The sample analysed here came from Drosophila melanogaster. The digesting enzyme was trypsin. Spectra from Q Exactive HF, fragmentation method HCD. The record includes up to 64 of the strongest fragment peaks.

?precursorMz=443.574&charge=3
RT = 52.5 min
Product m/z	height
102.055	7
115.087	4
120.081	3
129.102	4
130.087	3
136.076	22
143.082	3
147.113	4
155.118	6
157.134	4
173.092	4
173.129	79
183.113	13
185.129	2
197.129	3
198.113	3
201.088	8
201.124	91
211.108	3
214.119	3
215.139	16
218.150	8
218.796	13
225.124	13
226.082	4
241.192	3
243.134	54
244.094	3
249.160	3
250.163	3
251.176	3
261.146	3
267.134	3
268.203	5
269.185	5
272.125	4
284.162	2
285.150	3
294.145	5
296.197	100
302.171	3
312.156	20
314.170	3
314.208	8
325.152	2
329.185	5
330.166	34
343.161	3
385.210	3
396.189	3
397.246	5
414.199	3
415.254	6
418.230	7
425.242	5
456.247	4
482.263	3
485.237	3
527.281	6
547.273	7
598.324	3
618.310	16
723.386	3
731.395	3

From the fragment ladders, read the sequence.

The precursor sits at m/z 443.574 with charge 3+, so the neutral mass is 1327.700 Da.

y series, C-terminal residue first, counted from water plus a proton (19.018):
y1 147.113: +128.095 = K
y2 218.150: +71.037 = A
y4 418.230: +200.080 = maybe A + E; order not shown
y5 547.273: +129.043 = E
y6 618.310: +71.037 = A
y7 731.395: +113.085 = L/I
Whole peptide (MH+) minus the last y ion: 597.31 = a stretch that the mass alone does not identify

Take a proton (1.007) as the start and read the b series from the N-terminus:
b2 143.082: +142.075 = a mass that would fit A + A
b4 385.210: +242.128 = maybe E + L/I, or K + N; order not shown
b5 456.247: +71.037 = A
b6 527.281: +71.034 = A
b7 598.324: +71.043 = A

So far the sequence reads (142.075 Da)(242.128 Da)AAALAE(200.080 Da)AK, with masses in place of the unread parts. Any L could be I.

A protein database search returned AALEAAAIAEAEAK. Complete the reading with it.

AA accounts for the 142.075 gap (calc. 142.074).
LE accounts for the 242.128 gap (calc. 242.127).
AE accounts for the 200.080 gap (calc. 200.080).
Calculated mass 1327.698 Da; observed 1327.700 Da.

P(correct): 99%
Fragment ions:
mz,ion
201.124,y2-NH3
330.166,y3-NH3
618.310,y6
218.150,y2
418.230,y4
102.055,immonium E
547.273,y5
527.281,b6
329.185,y3-H2O
129.102,y1-H2O
456.247,b5
147.113,y1
272.125,int. EAA
115.087,a2
314.170,int. ALE
731.395,y7
385.210,b4
598.324,b7
143.082,b2
343.161,int. EAAA
214.119,int. AAA
130.087,y1-NH3